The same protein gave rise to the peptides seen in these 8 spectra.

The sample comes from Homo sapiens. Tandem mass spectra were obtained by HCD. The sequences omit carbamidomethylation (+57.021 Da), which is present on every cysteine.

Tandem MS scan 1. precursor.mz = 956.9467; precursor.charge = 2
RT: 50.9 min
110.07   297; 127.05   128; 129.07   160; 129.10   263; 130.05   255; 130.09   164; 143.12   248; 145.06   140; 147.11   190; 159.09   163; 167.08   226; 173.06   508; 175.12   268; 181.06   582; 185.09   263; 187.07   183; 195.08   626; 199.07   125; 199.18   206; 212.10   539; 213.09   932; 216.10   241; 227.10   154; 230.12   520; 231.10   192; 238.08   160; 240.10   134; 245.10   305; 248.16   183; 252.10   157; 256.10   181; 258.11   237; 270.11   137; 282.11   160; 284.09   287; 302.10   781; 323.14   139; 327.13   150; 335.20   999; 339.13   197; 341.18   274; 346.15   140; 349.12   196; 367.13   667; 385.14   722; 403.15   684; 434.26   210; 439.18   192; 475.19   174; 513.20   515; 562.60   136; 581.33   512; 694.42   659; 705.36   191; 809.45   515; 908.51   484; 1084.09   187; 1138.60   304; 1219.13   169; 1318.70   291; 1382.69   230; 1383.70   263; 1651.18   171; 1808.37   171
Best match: DGETQPM(+15.99)TEVDLFVSTK
Reliability: confident
Could also be: none
Annotated peaks:
110.07   297 <unknown>; 127.05   128 <unknown>; 129.07   160 <unknown>; 129.10   263 <y1-H2O>; 130.05   255 <unknown>; 130.09   164 <y1-NH3>; 143.12   248 <unknown>; 145.06   140 <a2>; 147.11   190 <y1>; 159.09   163 <unknown>; 167.08   226 <unknown>; 173.06   508 <b2>; 175.12   268 <unknown>; 181.06   582 <unknown>; 185.09   263 <unknown>; 187.07   183 <GE internal>; 195.08   626 <unknown>; 199.07   125 <unknown>; 199.18   206 <unknown>; 212.10   539 <TQ-H2O internal>; 213.09   932 <ET-H2O internal>; 216.10   241 <unknown>; 227.10   154 <unknown>; 230.12   520 <TQ internal>; 231.10   192 <ET internal>; 238.08   160 <unknown>; 240.10   134 <unknown>; 245.10   305 <PM(+15.99) internal>; 248.16   183 <y2>; 252.10   157 <unknown>; 256.10   181 <unknown>; 258.11   237 <unknown>; 270.11   137 <unknown>; 282.11   160 <unknown>; 284.09   287 <b3-H2O>; 302.10   781 <b3>; 323.14   139 <unknown>; 327.13   150 <unknown>; 335.20   999 <y3>; 339.13   197 <unknown>; 341.18   274 <unknown>; 346.15   140 <PM(+15.99)T internal>; 349.12   196 <unknown>; 367.13   667 <unknown>; 385.14   722 <b4-H2O>; 403.15   684 <b4>; 434.26   210 <y4>; 439.18   192 <unknown>; 475.19   174 <PM(+15.99)TE internal>; 513.20   515 <b5-H2O>; 562.60   136 <unknown>; 581.33   512 <y5>; 694.42   659 <y6>; 705.36   191 <unknown>; 809.45   515 <y7>; 908.51   484 <y8>; 1084.09   187 <unknown>; 1138.60   304 <y10>; 1219.13   169 <unknown>; 1318.70   291 <y12-CH4SO>; 1382.69   230 <y12>; 1383.70   263 <y12 13C>; 1651.18   171 <unknown>; 1808.37   171 <unknown>

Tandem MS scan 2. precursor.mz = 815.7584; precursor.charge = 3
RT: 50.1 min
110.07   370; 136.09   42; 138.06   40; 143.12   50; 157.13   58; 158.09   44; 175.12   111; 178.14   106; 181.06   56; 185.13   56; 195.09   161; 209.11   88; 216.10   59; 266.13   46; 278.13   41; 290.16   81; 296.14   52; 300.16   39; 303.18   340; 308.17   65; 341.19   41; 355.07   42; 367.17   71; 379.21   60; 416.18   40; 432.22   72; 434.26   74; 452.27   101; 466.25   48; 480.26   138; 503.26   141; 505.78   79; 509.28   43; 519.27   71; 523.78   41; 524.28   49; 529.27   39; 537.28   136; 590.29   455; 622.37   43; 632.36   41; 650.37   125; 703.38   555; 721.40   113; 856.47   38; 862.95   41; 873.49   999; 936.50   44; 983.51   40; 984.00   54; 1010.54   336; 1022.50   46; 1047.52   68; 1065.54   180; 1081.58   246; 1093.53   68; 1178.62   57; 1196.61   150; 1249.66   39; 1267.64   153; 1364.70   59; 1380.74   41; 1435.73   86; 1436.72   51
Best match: IATGHGLASQEIADAHGLLSAEAGR
Reliability: confident
Could also be: none
Annotated peaks:
110.07   370 <Imm-H>; 136.09   42 <unknown>; 138.06   40 <unknown>; 143.12   50 <unknown>; 157.13   58 <a2>; 158.09   44 <y1-NH3>; 175.12   111 <y1>; 178.14   106 <unknown>; 181.06   56 <unknown>; 185.13   56 <b2>; 195.09   161 <GH internal>; 209.11   88 <AH internal>; 216.10   59 <SQ internal>; 266.13   46 <AHG internal>; 278.13   41 <TGH-H2O internal>; 290.16   81 <unknown>; 296.14   52 <TGH internal>; 300.16   39 <IAD internal>; 303.18   340 <y3>; 308.17   65 <HGL internal>; 341.19   41 <unknown>; 355.07   42 <unknown>; 367.17   71 <ATGH internal>; 379.21   60 <HGLA internal>; 416.18   40 <ASQE internal>; 432.22   72 <y4>; 434.26   74 <unknown>; 452.27   101 <a5>; 466.25   48 <unknown>; 480.26   138 <b5>; 503.26   141 <y5>; 505.78   79 <y10^2+>; 509.28   43 <a6>; 519.27   71 <b6-H2O>; 523.78   41 <unknown>; 524.28   49 <unknown>; 529.27   39 <unknown>; 537.28   136 <b6>; 590.29   455 <y6>; 622.37   43 <a7>; 632.36   41 <b7-H2O>; 650.37   125 <b7>; 703.38   555 <y7>; 721.40   113 <b8>; 856.47   38 <unknown>; 862.95   41 <y17^2+>; 873.49   999 <y9>; 936.50   44 <b10>; 983.51   40 <y20^2+>; 984.00   54 <y20^2+ 13C>; 1010.54   336 <y10>; 1022.50   46 <unknown>; 1047.52   68 <b11-H2O>; 1065.54   180 <b11>; 1081.58   246 <y11>; 1093.53   68 <unknown>; 1178.62   57 <b12>; 1196.61   150 <y12>; 1249.66   39 <b13>; 1267.64   153 <y13>; 1364.70   59 <unknown>; 1380.74   41 <y14>; 1435.73   86 <b15>; 1436.72   51 <unknown>

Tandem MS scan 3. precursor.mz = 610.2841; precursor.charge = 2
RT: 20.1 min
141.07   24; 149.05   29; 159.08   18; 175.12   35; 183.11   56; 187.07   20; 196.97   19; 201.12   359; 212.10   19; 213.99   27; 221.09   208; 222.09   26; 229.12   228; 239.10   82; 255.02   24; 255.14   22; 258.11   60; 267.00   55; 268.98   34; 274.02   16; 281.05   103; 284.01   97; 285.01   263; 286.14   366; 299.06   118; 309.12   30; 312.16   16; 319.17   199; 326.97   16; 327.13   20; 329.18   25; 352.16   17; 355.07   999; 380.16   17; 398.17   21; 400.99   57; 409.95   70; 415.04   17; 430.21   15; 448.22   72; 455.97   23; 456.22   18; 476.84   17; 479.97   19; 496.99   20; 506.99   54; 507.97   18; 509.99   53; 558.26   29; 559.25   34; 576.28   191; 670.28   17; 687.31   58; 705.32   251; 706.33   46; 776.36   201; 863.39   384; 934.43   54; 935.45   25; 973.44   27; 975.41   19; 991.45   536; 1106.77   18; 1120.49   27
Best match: VEGASAEQEGSR
Reliability: confident
Could also be: none
Annotated peaks:
141.07   24 <AS-H2O internal>; 149.05   29 <unknown>; 159.08   18 <AS internal>; 175.12   35 <y1>; 183.11   56 <unknown>; 187.07   20 <EG internal>; 196.97   19 <unknown>; 201.12   359 <a2>; 212.10   19 <unknown>; 213.99   27 <unknown>; 221.09   208 <unknown>; 222.09   26 <unknown>; 229.12   228 <b2>; 239.10   82 <unknown>; 255.02   24 <unknown>; 255.14   22 <unknown>; 258.11   60 <EQ internal>; 267.00   55 <unknown>; 268.98   34 <unknown>; 274.02   16 <unknown>; 281.05   103 <unknown>; 284.01   97 <unknown>; 285.01   263 <unknown>; 286.14   366 <b3>; 299.06   118 <unknown>; 309.12   30 <unknown>; 312.16   16 <unknown>; 319.17   199 <y3>; 326.97   16 <unknown>; 327.13   20 <unknown>; 329.18   25 <unknown>; 352.16   17 <unknown>; 355.07   999 <unknown>; 380.16   17 <unknown>; 398.17   21 <unknown>; 400.99   57 <unknown>; 409.95   70 <unknown>; 415.04   17 <unknown>; 430.21   15 <y4-H2O>; 448.22   72 <y4>; 455.97   23 <unknown>; 456.22   18 <unknown>; 476.84   17 <unknown>; 479.97   19 <unknown>; 496.99   20 <unknown>; 506.99   54 <unknown>; 507.97   18 <unknown>; 509.99   53 <unknown>; 558.26   29 <y5-H2O>; 559.25   34 <y5-NH3>; 576.28   191 <y5>; 670.28   17 <unknown>; 687.31   58 <y6-H2O>; 705.32   251 <y6>; 706.33   46 <unknown>; 776.36   201 <y7>; 863.39   384 <y8>; 934.43   54 <y9>; 935.45   25 <unknown>; 973.44   27 <y10-H2O>; 975.41   19 <unknown>; 991.45   536 <y10>; 1106.77   18 <unknown>; 1120.49   27 <y11>

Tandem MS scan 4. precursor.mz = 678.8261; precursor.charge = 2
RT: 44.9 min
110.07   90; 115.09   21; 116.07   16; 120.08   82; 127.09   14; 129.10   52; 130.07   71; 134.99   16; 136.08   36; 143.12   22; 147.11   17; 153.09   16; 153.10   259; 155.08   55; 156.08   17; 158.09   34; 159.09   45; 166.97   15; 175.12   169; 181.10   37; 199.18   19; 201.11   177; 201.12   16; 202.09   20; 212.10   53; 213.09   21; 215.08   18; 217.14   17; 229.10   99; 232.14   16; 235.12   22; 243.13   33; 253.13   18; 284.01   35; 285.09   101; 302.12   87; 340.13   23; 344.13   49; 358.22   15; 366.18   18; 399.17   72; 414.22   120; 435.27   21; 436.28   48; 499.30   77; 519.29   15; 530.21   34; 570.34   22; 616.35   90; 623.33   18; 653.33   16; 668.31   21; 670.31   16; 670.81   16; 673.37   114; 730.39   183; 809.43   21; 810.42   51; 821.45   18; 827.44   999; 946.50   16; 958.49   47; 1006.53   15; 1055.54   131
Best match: WDPMPGGPGSLSR
Reliability: confident
Could also be: none
Annotated peaks:
110.07   90 <unknown>; 115.09   21 <unknown>; 116.07   16 <unknown>; 120.08   82 <unknown>; 127.09   14 <PG-CO internal>; 129.10   52 <unknown>; 130.07   71 <unknown>; 134.99   16 <unknown>; 136.08   36 <unknown>; 143.12   22 <unknown>; 147.11   17 <unknown>; 153.09   16 <unknown>; 153.10   259 <unknown>; 155.08   55 <PG internal>; 156.08   17 <unknown>; 158.09   34 <y1-NH3>; 159.09   45 <Imm-W>; 166.97   15 <unknown>; 175.12   169 <y1>; 181.10   37 <unknown>; 199.18   19 <unknown>; 201.11   177 <PM-CO internal>; 201.12   16 <SL internal>; 202.09   20 <unknown>; 212.10   53 <PGG internal>; 213.09   21 <DP internal>; 215.08   18 <unknown>; 217.14   17 <unknown>; 229.10   99 <PM internal>; 232.14   16 <unknown>; 235.12   22 <unknown>; 243.13   33 <unknown>; 253.13   18 <unknown>; 284.01   35 <unknown>; 285.09   101 <unknown>; 302.12   87 <b2>; 340.13   23 <unknown>; 344.13   49 <DPM internal>; 358.22   15 <unknown>; 366.18   18 <PGGPG internal>; 399.17   72 <b3>; 414.22   120 <y9^2+>; 435.27   21 <unknown>; 436.28   48 <unknown>; 499.30   77 <unknown>; 519.29   15 <y5>; 530.21   34 <b4>; 570.34   22 <unknown>; 616.35   90 <y6>; 623.33   18 <unknown>; 653.33   16 <unknown>; 668.31   21 <unknown>; 670.31   16 <precursor-NH3^2+>; 670.81   16 <precursor-NH3^2+ 13C>; 673.37   114 <y7>; 730.39   183 <y8>; 809.43   21 <y9-H2O>; 810.42   51 <y9-NH3>; 821.45   18 <unknown>; 827.44   999 <y9>; 946.50   16 <unknown>; 958.49   47 <y10>; 1006.53   15 <unknown>; 1055.54   131 <y11>

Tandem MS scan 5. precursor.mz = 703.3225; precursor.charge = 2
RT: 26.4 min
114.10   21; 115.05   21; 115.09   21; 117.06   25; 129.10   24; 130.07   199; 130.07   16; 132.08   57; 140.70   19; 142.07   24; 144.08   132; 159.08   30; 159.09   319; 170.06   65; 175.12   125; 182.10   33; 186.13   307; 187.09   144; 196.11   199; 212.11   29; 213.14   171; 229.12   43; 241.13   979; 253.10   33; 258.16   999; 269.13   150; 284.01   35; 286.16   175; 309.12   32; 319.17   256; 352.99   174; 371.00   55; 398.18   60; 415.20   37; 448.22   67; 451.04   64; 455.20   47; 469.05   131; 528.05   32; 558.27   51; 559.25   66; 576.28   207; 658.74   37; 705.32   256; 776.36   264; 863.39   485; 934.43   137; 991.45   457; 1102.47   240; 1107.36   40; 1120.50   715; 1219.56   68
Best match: WVEGASAEQEGSR
Reliability: confident
Could also be: none
Annotated peaks:
114.10   21 <unknown>; 115.05   21 <unknown>; 115.09   21 <unknown>; 117.06   25 <unknown>; 129.10   24 <unknown>; 130.07   199 <unknown>; 130.07   16 <unknown>; 132.08   57 <unknown>; 140.70   19 <unknown>; 142.07   24 <unknown>; 144.08   132 <unknown>; 159.08   30 <unknown>; 159.09   319 <Imm-W>; 170.06   65 <unknown>; 175.12   125 <y1>; 182.10   33 <unknown>; 186.13   307 <unknown>; 187.09   144 <unknown>; 196.11   199 <unknown>; 212.11   29 <unknown>; 213.14   171 <unknown>; 229.12   43 <VE internal>; 241.13   979 <unknown>; 253.10   33 <unknown>; 258.16   999 <a2>; 269.13   150 <unknown>; 284.01   35 <unknown>; 286.16   175 <b2>; 309.12   32 <unknown>; 319.17   256 <y3>; 352.99   174 <unknown>; 371.00   55 <unknown>; 398.18   60 <unknown>; 415.20   37 <b3>; 448.22   67 <y4>; 451.04   64 <unknown>; 455.20   47 <unknown>; 469.05   131 <unknown>; 528.05   32 <unknown>; 558.27   51 <y5-H2O>; 559.25   66 <y5-NH3>; 576.28   207 <y5>; 658.74   37 <unknown>; 705.32   256 <y6>; 776.36   264 <y7>; 863.39   485 <y8>; 934.43   137 <y9>; 991.45   457 <y10>; 1102.47   240 <y11-H2O>; 1107.36   40 <unknown>; 1120.50   715 <y11>; 1219.56   68 <y12>

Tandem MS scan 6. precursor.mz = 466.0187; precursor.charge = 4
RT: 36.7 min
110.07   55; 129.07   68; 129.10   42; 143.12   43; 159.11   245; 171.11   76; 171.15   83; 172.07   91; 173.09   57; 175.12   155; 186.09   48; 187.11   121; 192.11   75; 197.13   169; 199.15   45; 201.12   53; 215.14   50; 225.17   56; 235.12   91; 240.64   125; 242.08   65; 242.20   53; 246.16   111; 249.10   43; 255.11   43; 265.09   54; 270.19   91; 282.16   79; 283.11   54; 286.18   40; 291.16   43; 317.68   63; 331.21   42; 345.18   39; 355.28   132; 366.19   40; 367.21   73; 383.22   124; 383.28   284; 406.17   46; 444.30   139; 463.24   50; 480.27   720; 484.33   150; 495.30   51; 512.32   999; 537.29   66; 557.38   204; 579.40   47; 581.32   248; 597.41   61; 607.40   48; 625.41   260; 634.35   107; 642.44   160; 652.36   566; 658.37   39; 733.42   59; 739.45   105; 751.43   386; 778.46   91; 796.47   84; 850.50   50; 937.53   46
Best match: RIIEINGQSVVATPHAR
Reliability: confident
Could also be: none
Annotated peaks:
110.07   55 <Imm-H>; 129.07   68 <unknown>; 129.10   42 <unknown>; 143.12   43 <VA-CO internal>; 159.11   245 <SV-CO internal>; 171.11   76 <VA internal>; 171.15   83 <VV-CO internal>; 172.07   91 <NG internal>; 173.09   57 <AT internal>; 175.12   155 <y1>; 186.09   48 <GQ internal>; 187.11   121 <SV internal>; 192.11   75 <y3^2+>; 197.13   169 <unknown>; 199.15   45 <VV internal>; 201.12   53 <unknown>; 215.14   50 <unknown>; 225.17   56 <unknown>; 235.12   91 <PH internal>; 240.64   125 <y4^2+>; 242.08   65 <unknown>; 242.20   53 <a2>; 246.16   111 <y2>; 249.10   43 <unknown>; 255.11   43 <unknown>; 265.09   54 <unknown>; 270.19   91 <b2>; 282.16   79 <y5-H2O^2+>; 283.11   54 <unknown>; 286.18   40 <SVV internal>; 291.16   43 <y5^2+>; 317.68   63 <y6-H2O^2+>; 331.21   42 <unknown>; 345.18   39 <unknown>; 355.28   132 <a3>; 366.19   40 <unknown>; 367.21   73 <y7-H2O^2+>; 383.22   124 <y3>; 383.28   284 <b3>; 406.17   46 <unknown>; 444.30   139 <unknown>; 463.24   50 <y4-NH3>; 480.27   720 <y4>; 484.33   150 <a4>; 495.30   51 <b4-NH3>; 512.32   999 <b4>; 537.29   66 <unknown>; 557.38   204 <unknown>; 579.40   47 <unknown>; 581.32   248 <y5>; 597.41   61 <a5>; 607.40   48 <b5-H2O>; 625.41   260 <b5>; 634.35   107 <y6-H2O>; 642.44   160 <unknown>; 652.36   566 <y6>; 658.37   39 <unknown>; 733.42   59 <y7-H2O>; 739.45   105 <b6>; 751.43   386 <y7>; 778.46   91 <b7-H2O>; 796.47   84 <b7>; 850.50   50 <y8>; 937.53   46 <y9>

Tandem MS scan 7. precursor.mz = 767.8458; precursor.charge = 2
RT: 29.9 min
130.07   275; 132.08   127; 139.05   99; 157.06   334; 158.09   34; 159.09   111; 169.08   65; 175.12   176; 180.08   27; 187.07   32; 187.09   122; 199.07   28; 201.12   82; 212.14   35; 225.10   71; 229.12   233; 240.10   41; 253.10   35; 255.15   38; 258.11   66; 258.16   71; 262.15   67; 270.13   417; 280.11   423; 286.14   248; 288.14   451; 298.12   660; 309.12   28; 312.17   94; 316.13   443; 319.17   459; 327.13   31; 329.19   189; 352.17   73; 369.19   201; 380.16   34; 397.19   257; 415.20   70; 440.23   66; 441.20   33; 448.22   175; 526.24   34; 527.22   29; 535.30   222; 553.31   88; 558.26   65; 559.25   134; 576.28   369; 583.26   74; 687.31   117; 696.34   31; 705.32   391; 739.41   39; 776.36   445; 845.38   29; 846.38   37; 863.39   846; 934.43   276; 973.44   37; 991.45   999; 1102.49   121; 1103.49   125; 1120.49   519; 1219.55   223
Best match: EWVEGASAEQEGSR
Reliability: confident
Could also be: none
Annotated peaks:
130.07   275 <unknown>; 132.08   127 <unknown>; 139.05   99 <unknown>; 157.06   334 <unknown>; 158.09   34 <y1-NH3>; 159.09   111 <Imm-W>; 169.08   65 <unknown>; 175.12   176 <y1>; 180.08   27 <unknown>; 187.07   32 <EG internal>; 187.09   122 <unknown>; 199.07   28 <unknown>; 201.12   82 <VE-CO internal>; 212.14   35 <unknown>; 225.10   71 <unknown>; 229.12   233 <VE internal>; 240.10   41 <EQ-H2O internal>; 253.10   35 <unknown>; 255.15   38 <unknown>; 258.11   66 <EQ internal>; 258.16   71 <unknown>; 262.15   67 <y2>; 270.13   417 <unknown>; 280.11   423 <unknown>; 286.14   248 <VEG internal>; 288.14   451 <a2>; 298.12   660 <b2-H2O>; 309.12   28 <unknown>; 312.17   94 <unknown>; 316.13   443 <b2>; 319.17   459 <y3>; 327.13   31 <unknown>; 329.19   189 <unknown>; 352.17   73 <unknown>; 369.19   201 <unknown>; 380.16   34 <unknown>; 397.19   257 <b3-H2O>; 415.20   70 <b3>; 440.23   66 <unknown>; 441.20   33 <unknown>; 448.22   175 <y4>; 526.24   34 <b4-H2O>; 527.22   29 <unknown>; 535.30   222 <unknown>; 553.31   88 <unknown>; 558.26   65 <y5-H2O>; 559.25   134 <y5-NH3>; 576.28   369 <y5>; 583.26   74 <b5-H2O>; 687.31   117 <y6-H2O>; 696.34   31 <unknown>; 705.32   391 <y6>; 739.41   39 <unknown>; 776.36   445 <y7>; 845.38   29 <y8-H2O>; 846.38   37 <unknown>; 863.39   846 <y8>; 934.43   276 <y9>; 973.44   37 <y10-H2O>; 991.45   999 <y10>; 1102.49   121 <y11-H2O>; 1103.49   125 <y11-H2O 13C>; 1120.49   519 <y11>; 1219.55   223 <unknown>

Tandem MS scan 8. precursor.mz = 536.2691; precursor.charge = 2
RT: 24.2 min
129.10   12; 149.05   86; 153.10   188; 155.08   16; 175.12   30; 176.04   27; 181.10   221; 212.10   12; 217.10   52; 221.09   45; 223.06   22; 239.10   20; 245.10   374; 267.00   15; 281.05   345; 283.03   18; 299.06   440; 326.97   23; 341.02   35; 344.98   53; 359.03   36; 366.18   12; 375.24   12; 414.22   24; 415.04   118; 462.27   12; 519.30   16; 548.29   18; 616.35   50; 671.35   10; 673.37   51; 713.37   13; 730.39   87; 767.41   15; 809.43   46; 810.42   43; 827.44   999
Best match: PM(+15.99)PGGPGSLSR
Reliability: confident
Could also be: none
Annotated peaks:
129.10   12 <unknown>; 149.05   86 <unknown>; 153.10   188 <unknown>; 155.08   16 <PG internal>; 175.12   30 <y1>; 176.04   27 <unknown>; 181.10   221 <b2-CH4SO>; 212.10   12 <PGG internal>; 217.10   52 <a2>; 221.09   45 <unknown>; 223.06   22 <unknown>; 239.10   20 <unknown>; 245.10   374 <b2>; 267.00   15 <unknown>; 281.05   345 <unknown>; 283.03   18 <unknown>; 299.06   440 <unknown>; 326.97   23 <unknown>; 341.02   35 <unknown>; 344.98   53 <unknown>; 359.03   36 <unknown>; 366.18   12 <PGGPG internal>; 375.24   12 <y3>; 414.22   24 <y9^2+>; 415.04   118 <unknown>; 462.27   12 <y4>; 519.30   16 <y5>; 548.29   18 <unknown>; 616.35   50 <y6>; 671.35   10 <unknown>; 673.37   51 <y7>; 713.37   13 <y8-NH3>; 730.39   87 <y8>; 767.41   15 <unknown>; 809.43   46 <y9-H2O>; 810.42   43 <unknown>; 827.44   999 <y9>

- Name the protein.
  Amyloid-beta A4 precursor protein-binding family A member 3 (APBA3, O96018).

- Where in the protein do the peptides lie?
  WDPMPGGPGSLSR (37-49), PMPGGPGSLSR (39-49), IATGHGLASQEIADAHGLLSAEAGR (85-109), EWVEGASAEQEGSR (153-166), WVEGASAEQEGSR (154-166), VEGASAEQEGSR (155-166), DGETQPMTEVDLFVSTK (257-273), RIIEINGQSVVATPHAR (525-541).

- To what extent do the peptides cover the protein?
  They account for 86 of the protein's 575 residues (15%).